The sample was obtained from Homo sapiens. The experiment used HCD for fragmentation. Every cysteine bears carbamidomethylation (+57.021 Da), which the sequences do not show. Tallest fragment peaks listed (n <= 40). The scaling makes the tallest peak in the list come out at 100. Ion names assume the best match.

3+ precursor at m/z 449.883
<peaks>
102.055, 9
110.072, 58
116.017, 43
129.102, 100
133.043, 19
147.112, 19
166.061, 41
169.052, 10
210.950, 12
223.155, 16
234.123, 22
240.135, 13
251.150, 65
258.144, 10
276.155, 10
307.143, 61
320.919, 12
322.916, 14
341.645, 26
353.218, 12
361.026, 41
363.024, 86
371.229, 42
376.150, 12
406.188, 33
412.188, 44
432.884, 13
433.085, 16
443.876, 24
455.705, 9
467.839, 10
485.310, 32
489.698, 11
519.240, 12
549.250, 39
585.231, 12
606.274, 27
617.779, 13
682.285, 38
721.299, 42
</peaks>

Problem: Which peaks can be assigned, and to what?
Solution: {"147.11": "y1", "307.14": "y2", "585.23": "y4", "682.29": "y5", "341.65": "y5^2", "549.25": "y9^2", "617.78": "y10^2", "412.19": "y10^3", "251.15": "b2", "129.10": "y1-H2O", "223.16": "a2", "443.88": "precursor-H2O^3", "376.15": "internal PYD", "102.06": "imm E", "110.07": "imm H", "133.04": "imm C(cam)"}

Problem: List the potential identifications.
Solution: IHTGEKPYDCK
Reliability: fairly confident
Other candidates: nothing close